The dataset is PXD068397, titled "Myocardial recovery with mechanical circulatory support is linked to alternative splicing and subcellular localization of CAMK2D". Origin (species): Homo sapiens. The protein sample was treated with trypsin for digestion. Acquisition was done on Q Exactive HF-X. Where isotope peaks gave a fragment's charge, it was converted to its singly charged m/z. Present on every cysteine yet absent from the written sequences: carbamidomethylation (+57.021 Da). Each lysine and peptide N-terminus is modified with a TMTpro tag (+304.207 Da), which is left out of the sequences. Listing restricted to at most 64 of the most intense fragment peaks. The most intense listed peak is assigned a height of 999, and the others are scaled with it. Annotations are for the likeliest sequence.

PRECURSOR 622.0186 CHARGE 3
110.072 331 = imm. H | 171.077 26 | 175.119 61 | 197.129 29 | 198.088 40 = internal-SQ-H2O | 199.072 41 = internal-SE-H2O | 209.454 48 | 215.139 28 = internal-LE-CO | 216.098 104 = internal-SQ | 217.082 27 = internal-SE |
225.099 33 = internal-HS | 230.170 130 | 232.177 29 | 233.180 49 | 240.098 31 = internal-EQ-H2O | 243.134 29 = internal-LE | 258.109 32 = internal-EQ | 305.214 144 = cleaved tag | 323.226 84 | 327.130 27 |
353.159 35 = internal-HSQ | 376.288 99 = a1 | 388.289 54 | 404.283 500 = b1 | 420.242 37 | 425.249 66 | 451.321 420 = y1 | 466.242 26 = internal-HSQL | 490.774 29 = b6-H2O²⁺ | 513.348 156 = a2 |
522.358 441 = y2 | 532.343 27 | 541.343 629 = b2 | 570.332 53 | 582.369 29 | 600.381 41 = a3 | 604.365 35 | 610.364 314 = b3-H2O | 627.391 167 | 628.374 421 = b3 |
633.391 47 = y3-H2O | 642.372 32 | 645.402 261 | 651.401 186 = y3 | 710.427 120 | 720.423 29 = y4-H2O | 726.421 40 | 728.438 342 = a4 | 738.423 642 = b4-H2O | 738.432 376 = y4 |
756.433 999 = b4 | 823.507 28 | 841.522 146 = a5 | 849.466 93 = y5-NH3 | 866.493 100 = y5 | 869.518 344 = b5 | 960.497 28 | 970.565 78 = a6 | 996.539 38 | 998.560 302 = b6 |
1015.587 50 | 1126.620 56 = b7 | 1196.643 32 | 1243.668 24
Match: VHSQLEQSEAK [0.99]
Modified residues: only the fixed ones
Chemical formula: C68[13C]14H136N18[15N]4O26
Monoisotopic mass: 1863.0347 Da
Bond coverage: 10 of 10
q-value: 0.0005
Protein match: Unconventional myosin-XVIIIb (MYO18B, Q8IUG5)
Position in protein: 1836-1846
Taxon: Homo sapiens
Measured neutral mass: 1863.034 Da
Order not shown by the fragments: none